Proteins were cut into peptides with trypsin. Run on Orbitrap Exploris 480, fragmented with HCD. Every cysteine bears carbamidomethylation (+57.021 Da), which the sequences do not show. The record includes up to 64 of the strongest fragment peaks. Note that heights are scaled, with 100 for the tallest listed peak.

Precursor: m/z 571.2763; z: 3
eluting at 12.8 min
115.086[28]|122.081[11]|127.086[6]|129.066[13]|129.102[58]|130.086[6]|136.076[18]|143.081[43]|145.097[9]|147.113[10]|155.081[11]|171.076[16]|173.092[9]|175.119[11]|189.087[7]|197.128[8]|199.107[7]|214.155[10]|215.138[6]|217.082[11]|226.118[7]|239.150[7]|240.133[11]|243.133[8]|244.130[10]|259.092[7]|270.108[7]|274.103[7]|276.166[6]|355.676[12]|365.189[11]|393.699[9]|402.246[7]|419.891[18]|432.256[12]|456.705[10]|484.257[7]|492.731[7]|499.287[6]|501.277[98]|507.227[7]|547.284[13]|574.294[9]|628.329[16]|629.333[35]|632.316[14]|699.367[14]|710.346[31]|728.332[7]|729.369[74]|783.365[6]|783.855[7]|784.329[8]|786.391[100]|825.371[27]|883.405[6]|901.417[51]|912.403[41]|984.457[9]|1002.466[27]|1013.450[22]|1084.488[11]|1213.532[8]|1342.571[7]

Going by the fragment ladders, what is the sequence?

Precursor record: m/z 571.2763 | charge 3+ | neutral mass 1710.807 Da.

y series (read from the C-terminus; start 19.018, water plus a proton):
y1 147.113: +128.095 = K
y3 432.256: +285.143 = maybe E + R, or V + W; order not shown
y4 547.284: +115.028 = D
y5 710.346: +163.062 = Y
y6 825.371: +115.025 = D
y7 912.403: +87.032 = S
y8 1013.450: +101.047 = T
y9 1084.488: +71.038 = A
y10 1213.532: +129.044 = E
y11 1342.571: +129.039 = E
Last y ion to whole peptide (MH+): 369.24 = unidentified residues

b ions in order from the N-terminus, measured from a proton (1.007):
b? 499.287: +498.280 = unidentified residues
b? 628.329: +129.042 = E
b? 699.367: +71.038 = A
b? 1002.466: +303.099 = unidentified residues

So far the sequence reads [369.24 Da]EEATSDYD[285.143 Da]K, with masses in place of the unread parts.

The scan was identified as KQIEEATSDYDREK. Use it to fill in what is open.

369.24 Da is KQI, whose residues add up to 369.238.
285.143 Da is RE, whose residues add up to 285.144.
The peptide's calculated mass is 1710.806 Da.

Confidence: very high
Ion assignments:
y1-H2O	129.102
y7	912.403
y5	710.346
b9	1002.466
y6	825.371
y8	1013.450
Imm-Y	136.076
b5	628.329
b6	699.367
y4	547.284
y3	432.256
y5^2	355.676
y9	1084.488
b2-NH3	240.133
y7^2	456.705
y1	147.113
b9-H2O	984.457
y10	1213.532
b2-H2O	239.150
y8^2	507.227
y11	1342.571
b9-H2O^2	492.731
y13-NH3^2	783.855
y12^2	728.332
y1-NH3	130.086
b4	499.287